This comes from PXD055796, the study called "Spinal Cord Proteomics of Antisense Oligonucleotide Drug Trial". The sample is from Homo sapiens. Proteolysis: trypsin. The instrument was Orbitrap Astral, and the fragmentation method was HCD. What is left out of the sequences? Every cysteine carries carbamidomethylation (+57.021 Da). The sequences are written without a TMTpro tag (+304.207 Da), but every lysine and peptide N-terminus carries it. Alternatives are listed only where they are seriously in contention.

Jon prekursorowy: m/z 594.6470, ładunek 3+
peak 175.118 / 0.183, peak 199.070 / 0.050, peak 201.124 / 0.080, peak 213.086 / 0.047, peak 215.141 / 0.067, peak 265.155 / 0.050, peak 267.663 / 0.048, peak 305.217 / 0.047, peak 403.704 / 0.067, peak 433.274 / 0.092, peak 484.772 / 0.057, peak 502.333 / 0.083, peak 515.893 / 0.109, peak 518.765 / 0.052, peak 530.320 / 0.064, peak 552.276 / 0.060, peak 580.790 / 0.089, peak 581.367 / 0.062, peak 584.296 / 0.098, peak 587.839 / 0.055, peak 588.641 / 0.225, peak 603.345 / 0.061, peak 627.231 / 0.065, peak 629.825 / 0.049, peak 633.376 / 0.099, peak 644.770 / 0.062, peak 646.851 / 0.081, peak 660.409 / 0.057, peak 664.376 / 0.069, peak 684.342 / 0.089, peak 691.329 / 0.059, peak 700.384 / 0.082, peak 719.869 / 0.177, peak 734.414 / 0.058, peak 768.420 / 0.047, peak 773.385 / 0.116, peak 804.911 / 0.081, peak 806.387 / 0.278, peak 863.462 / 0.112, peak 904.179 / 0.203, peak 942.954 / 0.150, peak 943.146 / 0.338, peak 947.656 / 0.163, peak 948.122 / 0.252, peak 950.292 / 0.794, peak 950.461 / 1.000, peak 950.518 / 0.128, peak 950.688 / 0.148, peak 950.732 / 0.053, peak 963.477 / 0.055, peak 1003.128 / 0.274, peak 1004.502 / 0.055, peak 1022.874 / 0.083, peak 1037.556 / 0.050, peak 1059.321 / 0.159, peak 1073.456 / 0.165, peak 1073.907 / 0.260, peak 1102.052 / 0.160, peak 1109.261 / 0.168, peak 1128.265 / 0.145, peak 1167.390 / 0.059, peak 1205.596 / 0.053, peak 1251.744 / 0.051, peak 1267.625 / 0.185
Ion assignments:
- 175.12: y1
- 502.33: y4
- 633.38: y5
- 734.41: y6
- 863.46: y7
- 433.27: b1
- 806.39: b4
- 588.64: p-H2O+++
Peptide candidates:
#1 QEEDLETMTILR | fairly confident, 90%
PTMs: only the fixed ones
Share of listed intensity explained: 13%
Taxon: Homo sapiens
Precursor neutral mass: 1780.919 Da